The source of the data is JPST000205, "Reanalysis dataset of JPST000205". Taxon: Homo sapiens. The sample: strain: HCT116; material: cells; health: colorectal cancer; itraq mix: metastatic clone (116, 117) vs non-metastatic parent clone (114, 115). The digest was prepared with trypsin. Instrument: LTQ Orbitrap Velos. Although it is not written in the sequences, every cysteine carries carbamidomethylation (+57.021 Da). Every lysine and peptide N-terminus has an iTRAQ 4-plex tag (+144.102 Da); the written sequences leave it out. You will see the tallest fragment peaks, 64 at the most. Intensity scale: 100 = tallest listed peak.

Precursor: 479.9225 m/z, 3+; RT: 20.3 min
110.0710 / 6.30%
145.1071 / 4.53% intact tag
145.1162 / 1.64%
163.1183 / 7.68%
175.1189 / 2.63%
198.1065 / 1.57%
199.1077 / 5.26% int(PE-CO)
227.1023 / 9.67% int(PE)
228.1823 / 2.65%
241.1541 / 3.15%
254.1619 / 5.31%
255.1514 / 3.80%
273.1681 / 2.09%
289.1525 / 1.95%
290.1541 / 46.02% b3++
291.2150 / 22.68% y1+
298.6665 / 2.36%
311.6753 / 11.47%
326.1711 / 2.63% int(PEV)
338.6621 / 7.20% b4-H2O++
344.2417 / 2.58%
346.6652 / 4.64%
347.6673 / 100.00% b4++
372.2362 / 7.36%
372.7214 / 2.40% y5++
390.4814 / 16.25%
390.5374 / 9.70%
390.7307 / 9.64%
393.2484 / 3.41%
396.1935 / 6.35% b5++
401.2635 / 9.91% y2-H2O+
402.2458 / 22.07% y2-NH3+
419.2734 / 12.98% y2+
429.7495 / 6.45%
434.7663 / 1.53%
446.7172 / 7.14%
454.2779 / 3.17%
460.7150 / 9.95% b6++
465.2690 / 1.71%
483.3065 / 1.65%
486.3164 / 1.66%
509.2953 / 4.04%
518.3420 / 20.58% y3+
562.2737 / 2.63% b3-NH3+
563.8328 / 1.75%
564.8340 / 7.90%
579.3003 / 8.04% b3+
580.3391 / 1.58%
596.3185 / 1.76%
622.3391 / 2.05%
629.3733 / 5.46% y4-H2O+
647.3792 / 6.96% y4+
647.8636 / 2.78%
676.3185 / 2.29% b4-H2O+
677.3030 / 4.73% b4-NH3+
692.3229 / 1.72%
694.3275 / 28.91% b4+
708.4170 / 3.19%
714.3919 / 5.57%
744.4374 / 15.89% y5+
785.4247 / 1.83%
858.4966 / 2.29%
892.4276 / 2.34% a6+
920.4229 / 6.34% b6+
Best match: RYDDPEVQK - very strong
Modified residues: only the fixed ones
Elemental formula: C57[13C]6H100N16[15N]2O20
Error: -3.2 ppm
Share of listed intensity explained: 69%
Backbone bonds with an ion: 6 of 8
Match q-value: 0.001
Protein match: Stress-70 protein, mitochondrial (HSPA9, P38646)
Protein positions: 127-135
Organism: Homo sapiens
Precursor neutral mass: 1436.746 Da
Order not shown by the fragments: R1-D3